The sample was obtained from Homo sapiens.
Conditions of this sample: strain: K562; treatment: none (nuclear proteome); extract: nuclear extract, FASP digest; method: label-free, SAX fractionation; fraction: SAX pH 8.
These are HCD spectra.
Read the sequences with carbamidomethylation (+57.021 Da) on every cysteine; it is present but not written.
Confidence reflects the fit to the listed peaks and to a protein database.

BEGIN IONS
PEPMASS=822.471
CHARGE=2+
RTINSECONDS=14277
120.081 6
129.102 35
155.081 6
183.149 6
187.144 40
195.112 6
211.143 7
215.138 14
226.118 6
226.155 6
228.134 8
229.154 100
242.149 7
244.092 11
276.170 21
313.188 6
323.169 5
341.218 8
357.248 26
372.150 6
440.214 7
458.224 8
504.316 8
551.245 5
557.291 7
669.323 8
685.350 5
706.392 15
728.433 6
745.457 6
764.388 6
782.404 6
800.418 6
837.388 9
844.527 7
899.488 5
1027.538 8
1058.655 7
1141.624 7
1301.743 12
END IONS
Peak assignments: F immonium 120.081 | a2 187.144 | y2-H2O 211.143 | b2 215.138 | int KP 226.155 | int VQ 228.134 | y2 229.154 | int LQ 242.149 | int QD 244.092 | int FK 276.170 | int LVQ 341.218 | y3 357.248 | int QDQ 372.150 | b4-H2O 440.214 | b4 458.224 | y4 504.316 | b6-H2O 669.323 | y12-H2O^2 706.392 | y6-NH3 728.433 | y6 745.457 | b7-H2O 782.404 | b7 800.418 | y7 844.527 | b8 899.488 | b9 1027.538 | y9 1058.655 | y11 1301.743
Possible identities:
1. TLQDQTLVQIFKPL [almost certain]
Mods: none
Monoisotopic mass: 1642.9294 Da
Intensity explained: 77%
Backbone bonds with an ion: 10 of 13
From protein: PHD finger protein 3 (PHF3, Q92576)
Precursor neutral mass: 1642.927 Da
Residues whose order the peaks leave open: T1-L2, T6-L7, P13-L14